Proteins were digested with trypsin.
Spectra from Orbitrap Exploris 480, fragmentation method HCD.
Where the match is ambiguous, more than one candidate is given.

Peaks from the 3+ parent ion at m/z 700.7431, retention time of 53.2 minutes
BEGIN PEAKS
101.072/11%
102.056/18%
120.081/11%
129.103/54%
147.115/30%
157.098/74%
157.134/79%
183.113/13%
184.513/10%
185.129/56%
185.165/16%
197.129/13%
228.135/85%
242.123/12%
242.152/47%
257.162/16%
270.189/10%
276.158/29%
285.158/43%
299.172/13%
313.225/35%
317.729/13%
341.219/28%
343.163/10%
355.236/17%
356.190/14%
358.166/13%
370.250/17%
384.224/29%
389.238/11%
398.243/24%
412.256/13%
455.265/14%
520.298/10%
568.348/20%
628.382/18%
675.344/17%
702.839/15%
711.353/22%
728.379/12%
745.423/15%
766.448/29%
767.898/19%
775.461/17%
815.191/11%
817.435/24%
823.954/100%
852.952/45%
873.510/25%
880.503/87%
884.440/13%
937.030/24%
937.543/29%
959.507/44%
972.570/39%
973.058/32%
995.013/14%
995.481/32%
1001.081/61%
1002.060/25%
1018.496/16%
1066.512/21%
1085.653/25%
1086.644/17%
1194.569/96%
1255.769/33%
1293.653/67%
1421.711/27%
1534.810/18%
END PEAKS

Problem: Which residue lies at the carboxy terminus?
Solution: Lysine (K).

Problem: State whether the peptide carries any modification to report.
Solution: No, none.

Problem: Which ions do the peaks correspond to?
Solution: imm(E) at 102.056, imm(F) at 120.081, a(2) at 129.103, y(1) at 147.115, b(2) at 157.098, b(3) at 228.135, y(2) at 276.158, a(4) at 313.225, b(4) at 341.219, int. GALL at 355.236, int. LDE at 358.166, y(3) at 389.238, y(11)^2+ at 628.382, y(6)-NH3 at 728.379, y(6) at 745.423, y(13)^2+ at 766.448, y(14)^2+ at 823.954, y(7) at 873.510, y(15)^2+ at 880.503, b(9)-H2O at 884.440, y(16)^2+ at 937.030, y(8) at 972.570, y(18)^2+ at 1001.081, y(9) at 1085.653, y(11) at 1255.769

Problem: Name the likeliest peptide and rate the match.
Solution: VGALLDEFGLIVKNIEIEK (99%)
Probably co-isolated: LAGGVAVIQVGAATETEMKEK, 3+, precursor 701.38. Ions: b(2) at 185.129, b(3) at 242.152, b(4) at 299.172, b(5) at 398.243, b(7) at 568.348, y(8) at 995.481, y(9) at 1066.512, y(11) at 1194.569, y(13) at 1421.711